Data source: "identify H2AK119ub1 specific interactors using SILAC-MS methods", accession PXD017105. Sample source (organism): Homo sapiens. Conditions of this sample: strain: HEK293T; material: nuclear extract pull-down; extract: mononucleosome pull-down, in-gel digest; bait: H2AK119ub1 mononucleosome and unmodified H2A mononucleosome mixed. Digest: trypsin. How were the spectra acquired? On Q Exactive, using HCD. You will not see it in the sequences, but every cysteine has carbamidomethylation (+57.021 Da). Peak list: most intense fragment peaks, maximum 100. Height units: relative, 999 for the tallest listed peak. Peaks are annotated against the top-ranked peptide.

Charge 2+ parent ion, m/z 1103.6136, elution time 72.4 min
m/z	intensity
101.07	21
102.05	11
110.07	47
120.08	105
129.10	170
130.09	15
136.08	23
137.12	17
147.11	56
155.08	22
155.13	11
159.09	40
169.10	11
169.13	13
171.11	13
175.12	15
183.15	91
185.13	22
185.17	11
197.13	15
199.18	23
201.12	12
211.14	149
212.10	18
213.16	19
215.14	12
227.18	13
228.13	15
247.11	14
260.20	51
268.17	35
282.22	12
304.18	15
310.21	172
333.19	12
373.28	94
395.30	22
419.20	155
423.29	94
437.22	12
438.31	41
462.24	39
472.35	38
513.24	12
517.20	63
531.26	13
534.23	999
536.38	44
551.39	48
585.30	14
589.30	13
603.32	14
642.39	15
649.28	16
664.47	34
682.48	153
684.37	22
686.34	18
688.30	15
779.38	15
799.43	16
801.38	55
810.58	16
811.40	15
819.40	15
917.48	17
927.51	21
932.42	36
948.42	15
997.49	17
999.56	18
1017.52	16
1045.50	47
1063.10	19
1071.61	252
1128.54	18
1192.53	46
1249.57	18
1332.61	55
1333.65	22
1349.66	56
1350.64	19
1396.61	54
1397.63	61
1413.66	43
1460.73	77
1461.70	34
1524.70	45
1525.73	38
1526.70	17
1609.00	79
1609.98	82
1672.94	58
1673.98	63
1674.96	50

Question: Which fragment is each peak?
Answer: immonium F (120.08), y1-H2O+ (129.10), y1-NH3+ (130.09), y1+ (147.11), internal PG (155.08), internal GL (171.11), internal PL-CO (183.15), internal LV-CO (185.17), internal LL-CO (199.18), internal PL (211.14), internal LV (213.16), internal LL (227.18), y2+ (260.20), internal PGL (268.17), b2+ (304.18), internal PLV (310.21), internal GFK (333.19), y3+ (373.28), b3+ (419.20), internal PLVL (423.29), y4+ (472.35), b4-NH3+ (517.20), b4+ (534.23), internal PLVLL (536.38), y6+ (682.48), b6+ (688.30), b7+ (801.38), y7+ (810.58), b14++ (811.40), b16++ (917.48), b8+ (932.42), a9+ (1017.52), b9+ (1045.50), prec-CH4SO++ (1071.61), b10-CH4SO+ (1128.54), b10+ (1192.53), b11+ (1249.57), b12+ (1396.61), b12+ iso1 (1397.63), b13-CH4SO+ (1460.73), b13+ (1524.70)

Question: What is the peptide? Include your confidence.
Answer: RFDDPGLMLM(+15.99)GFKPLVLLK
Reliability: fairly confident
Competing matches: RFDDPGLM(+15.99)LMGFKPLVLLK, doubtful
The peaks do not settle the modification site.

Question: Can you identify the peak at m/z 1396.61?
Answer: For m/z 1396.61, the assignment is b12+: the first 12 residues (RFDDPGLMLMGF), charge 1+.

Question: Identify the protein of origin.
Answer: X-ray repair cross-complementing protein 6 (XRCC6, P12956), residues 339 to 357.